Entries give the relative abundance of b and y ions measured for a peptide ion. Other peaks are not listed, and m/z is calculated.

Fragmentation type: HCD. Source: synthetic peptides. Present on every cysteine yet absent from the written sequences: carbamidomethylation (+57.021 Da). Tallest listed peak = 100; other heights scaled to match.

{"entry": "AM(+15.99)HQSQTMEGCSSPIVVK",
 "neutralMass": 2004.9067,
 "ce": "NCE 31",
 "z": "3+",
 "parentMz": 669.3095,
 "data": {"147.113": [54, "y1"],"173.128": [14, "y3^2+"],"219.080": [8, "b2"],"246.181": [38, "y2"],"278.197": [12, "y5^2+"],"286.118": [9, "b5^2+"],"321.713": [1, "y6^2+"],"345.250": [36, "y3"],"350.148": [9, "b6^2+"],"356.139": [17, "b3"],"400.671": [31, "b7^2+"],"458.334": [2, "y4"],"466.192": [17, "b8^2+"],"473.755": [1, "y9^2+"],"484.197": [34, "b4"],"530.713": [6, "b9^2+"],"555.386": [63, "y5"],"559.224": [9, "b10^2+"],"571.229": [14, "b5"],"603.797": [8, "y11^2+"],"642.419": [37, "y6"],"699.288": [36, "b6"],"729.451": [100, "y7"],"800.336": [40, "b7"],"880.874": [18, "b16^2+"],"889.481": [1, "y8"],"931.376": [17, "b8"],"946.503": [33, "y9"],"1060.419": [21, "b9"],"1117.440": [8, "b10"]}}

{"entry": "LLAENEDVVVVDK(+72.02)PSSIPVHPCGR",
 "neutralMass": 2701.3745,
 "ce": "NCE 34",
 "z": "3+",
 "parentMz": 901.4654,
 "data": {"175.119": [43, "y1"],"227.175": [100, "b2"],"298.213": [21, "b3"],"427.255": [12, "b4"],"541.298": [8, "b5"],"785.368": [13, "b7"],"884.436": [9, "b8"],"983.504": [18, "b9"],"1236.128": [97, "b22^2+"]}}

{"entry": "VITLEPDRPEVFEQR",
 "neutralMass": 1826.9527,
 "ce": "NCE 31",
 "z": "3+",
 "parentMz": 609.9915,
 "data": {"175.119": [47, "y1"],"213.160": [26, "b2"],"290.148": [1, "y4^2+"],"303.178": [14, "y2"],"314.207": [13, "b3"],"404.203": [2, "y6^2+"],"427.292": [1, "b4"],"511.287": [1, "b9^2+"],"530.780": [10, "y8^2+"],"579.289": [54, "y4"],"588.294": [5, "y9^2+"],"636.820": [26, "y10^2+"],"678.357": [5, "y5"],"701.341": [15, "y11^2+"],"757.884": [15, "y12^2+"],"763.398": [29, "b13^2+"],"808.407": [100, "y13^2+"],"827.428": [1, "b14^2+"],"864.949": [4, "y14^2+"],"904.452": [7, "y7"]}}

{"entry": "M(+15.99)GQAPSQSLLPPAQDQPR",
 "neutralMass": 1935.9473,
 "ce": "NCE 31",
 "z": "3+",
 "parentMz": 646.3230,
 "data": {"175.119": [39, "y1"],"205.064": [1, "b2"],"272.172": [12, "y2"],"333.123": [9, "b3"],"400.230": [14, "y3"],"404.160": [14, "b4"],"406.206": [16, "y7^2+"],"454.733": [88, "y8^2+"],"511.275": [2, "y9^2+"],"515.257": [11, "y4"],"567.817": [2, "y10^2+"],"588.245": [1, "b6"],"643.316": [4, "y5"],"675.362": [2, "y12^2+"],"714.353": [3, "y6"],"716.303": [8, "b7"],"767.405": [1, "y14^2+"],"803.335": [13, "b8"],"811.406": [40, "y7"],"895.463": [10, "y17^2+"],"908.458": [100, "y8"],"916.419": [8, "b9"],"1021.543": [10, "y9"],"1029.503": [5, "b10"],"1134.627": [1, "y10"],"1221.659": [1, "y11"]}}

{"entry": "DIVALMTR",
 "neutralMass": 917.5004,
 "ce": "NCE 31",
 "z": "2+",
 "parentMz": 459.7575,
 "data": {"175.119": [20, "y1"],"229.118": [62, "b2"],"260.649": [1, "y4^2+"],"276.167": [7, "y2"],"296.168": [2, "y5^2+"],"328.187": [14, "b3"],"399.224": [8, "b4"],"402.244": [2, "y7^2+"],"407.207": [19, "y3"],"512.308": [1, "b5"],"520.291": [41, "y4"],"591.328": [76, "y5"],"643.348": [1, "b6"],"690.397": [100, "y6"]}}

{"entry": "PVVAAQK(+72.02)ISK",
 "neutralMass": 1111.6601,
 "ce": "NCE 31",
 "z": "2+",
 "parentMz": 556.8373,
 "data": {"147.113": [10, "y1"],"197.128": [100, "b2"],"234.145": [15, "y2"],"296.197": [25, "b3"],"347.229": [4, "y3"],"367.234": [9, "b4"],"373.724": [1, "y6^2+"],"383.727": [2, "b7^2+"],"409.243": [1, "y7^2+"],"438.271": [2, "b5"],"458.777": [1, "y8^2+"],"547.345": [6, "y4"],"566.330": [3, "b6"],"675.404": [8, "y5"],"746.441": [26, "y6"],"766.446": [2, "b7"],"817.478": [48, "y7"],"879.530": [1, "b8"],"916.546": [87, "y8"],"966.562": [1, "b9"],"1015.615": [13, "y9"]}}

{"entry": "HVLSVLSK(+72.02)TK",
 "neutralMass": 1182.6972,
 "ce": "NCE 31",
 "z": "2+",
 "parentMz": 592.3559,
 "data": {"147.113": [15, "y1"],"237.135": [100, "b2"],"248.160": [13, "y2"],"350.219": [15, "b3"],"374.234": [1, "y6^2+"],"437.251": [7, "b4"],"448.277": [7, "y3"],"474.292": [1, "y8^2+"],"519.303": [1, "b9^2+"],"535.309": [17, "y4"],"536.319": [13, "b5"],"648.393": [14, "y5"],"649.403": [7, "b6"],"736.435": [2, "b7"],"747.461": [4, "y6"],"834.493": [26, "y7"],"936.551": [2, "b8"],"947.577": [82, "y8"],"1037.599": [1, "b9"],"1046.646": [22, "y9"]}}

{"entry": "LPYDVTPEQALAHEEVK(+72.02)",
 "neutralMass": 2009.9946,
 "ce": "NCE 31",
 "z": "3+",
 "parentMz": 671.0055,
 "data": {"110.071": [29, "y1^2+"],"211.144": [63, "b2"],"219.134": [6, "y1"],"357.177": [11, "y5^2+"],"374.207": [23, "b3"],"392.695": [15, "y6^2+"],"449.237": [20, "y7^2+"],"489.234": [14, "b4"],"548.785": [6, "y9^2+"],"588.303": [19, "b5"],"613.307": [10, "y10^2+"],"661.833": [100, "y11^2+"],"689.350": [20, "b6"],"712.357": [40, "y12^2+"],"713.346": [66, "y5"],"761.891": [7, "y13^2+"],"782.886": [8, "b14^2+"],"784.384": [52, "y6"],"786.403": [19, "b7"],"819.404": [24, "y14^2+"],"897.468": [31, "y7"],"900.936": [33, "y15^2+"],"915.446": [8, "b8"],"949.463": [5, "y16^2+"],"968.505": [54, "y8"],"1096.563": [17, "y9"],"1114.542": [8, "b10"],"1225.606": [7, "y10"],"1227.626": [4, "b11"],"1298.663": [6, "b12"],"1322.659": [33, "y11"],"1423.706": [4, "y12"],"1637.802": [3, "y14"]}}

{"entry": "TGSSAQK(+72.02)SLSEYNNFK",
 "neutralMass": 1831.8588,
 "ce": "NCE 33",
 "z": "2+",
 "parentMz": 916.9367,
 "data": {"147.113": [11, "y1"],"159.076": [22, "b2"],"246.108": [14, "b3"],"294.181": [19, "y2"],"333.140": [5, "b4"],"404.178": [16, "b5"],"408.224": [25, "y3"],"410.196": [2, "b8^2+"],"522.267": [40, "y4"],"532.236": [11, "b6"],"685.330": [35, "y5"],"715.352": [5, "y11^2+"],"732.352": [9, "b7"],"814.373": [26, "y6"],"819.384": [2, "b8"],"901.405": [67, "y7"],"1014.489": [34, "y8"],"1101.521": [100, "y9"],"1148.543": [2, "b11"],"1301.637": [54, "y10"],"1429.696": [12, "y11"],"1500.733": [10, "y12"],"1587.765": [2, "y13"],"1674.797": [2, "y14"]}}